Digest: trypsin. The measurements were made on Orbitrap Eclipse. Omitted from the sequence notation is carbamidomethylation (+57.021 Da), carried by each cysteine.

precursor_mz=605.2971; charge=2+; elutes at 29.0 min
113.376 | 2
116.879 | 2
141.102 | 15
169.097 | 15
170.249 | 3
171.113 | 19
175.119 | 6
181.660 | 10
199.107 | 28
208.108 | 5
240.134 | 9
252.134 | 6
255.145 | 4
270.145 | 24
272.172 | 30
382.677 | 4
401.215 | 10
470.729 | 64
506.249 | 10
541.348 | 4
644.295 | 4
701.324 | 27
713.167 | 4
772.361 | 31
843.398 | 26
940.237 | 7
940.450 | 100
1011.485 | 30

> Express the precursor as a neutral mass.
From (m/z − 1.00728) × 2 we get 1208.580 Da.

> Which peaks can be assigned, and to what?
int PA-CO at 141.102, int PA at 169.097, a2 at 171.113, y1 at 175.119, b2 at 199.107, int APA at 240.134, b3-H2O at 252.134, y2-NH3 at 255.145, b3 at 270.145, y2 at 272.172, y3 at 401.215, y9++ at 470.729, y10++ at 506.249, y5 at 644.295, y6 at 701.324, y7 at 772.361, y8 at 843.398, y9 at 940.450, y10 at 1011.485

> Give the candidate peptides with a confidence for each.
TPAPAAGQDEPR
ID confidence: confident